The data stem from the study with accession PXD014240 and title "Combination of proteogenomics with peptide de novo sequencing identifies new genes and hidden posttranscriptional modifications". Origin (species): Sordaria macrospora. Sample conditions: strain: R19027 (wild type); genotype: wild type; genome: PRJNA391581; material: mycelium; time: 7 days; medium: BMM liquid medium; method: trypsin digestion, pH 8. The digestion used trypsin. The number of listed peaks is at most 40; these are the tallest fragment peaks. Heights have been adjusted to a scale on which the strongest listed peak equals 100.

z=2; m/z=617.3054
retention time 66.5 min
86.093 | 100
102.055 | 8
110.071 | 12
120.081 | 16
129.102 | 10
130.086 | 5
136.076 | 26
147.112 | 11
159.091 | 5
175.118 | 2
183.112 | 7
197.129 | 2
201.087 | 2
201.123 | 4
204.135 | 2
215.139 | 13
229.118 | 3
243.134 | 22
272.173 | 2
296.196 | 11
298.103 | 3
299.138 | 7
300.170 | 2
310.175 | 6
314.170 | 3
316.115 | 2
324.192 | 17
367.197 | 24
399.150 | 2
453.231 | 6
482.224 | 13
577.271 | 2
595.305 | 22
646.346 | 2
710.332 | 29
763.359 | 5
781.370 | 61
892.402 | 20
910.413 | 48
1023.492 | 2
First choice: (-17.03)-QVIEADLDGYK
Posterior probability: 99%
Competing matches: none found
Theoretical neutral mass: 1232.5925 Da
Source protein: V-type proton ATPase subunit H (SMACR_04272, A0A8S9A232)
Taxon: Sordaria macrospora
Measured neutral mass: 1232.596 Da
Annotated peaks:
y7: 781.370
y8: 910.413
y6: 710.332
immonium Y: 136.076
y3: 367.197
int(IE): 243.134
y5: 595.305
y8-18: 892.402
b3: 324.192
int(IE-28): 215.139
y4: 482.224
y1: 147.112
a3: 296.196
y1-18: 129.102
immonium E: 102.055
a2: 183.112
y2: 310.175
b4: 453.231
y1-17: 130.086
y7-18: 763.359
int(DL-28): 201.123
int(DL): 229.118
int(IEA): 314.170
int(EAD-18): 298.103
y9: 1023.492
int(EA): 201.087
int(EAD): 316.115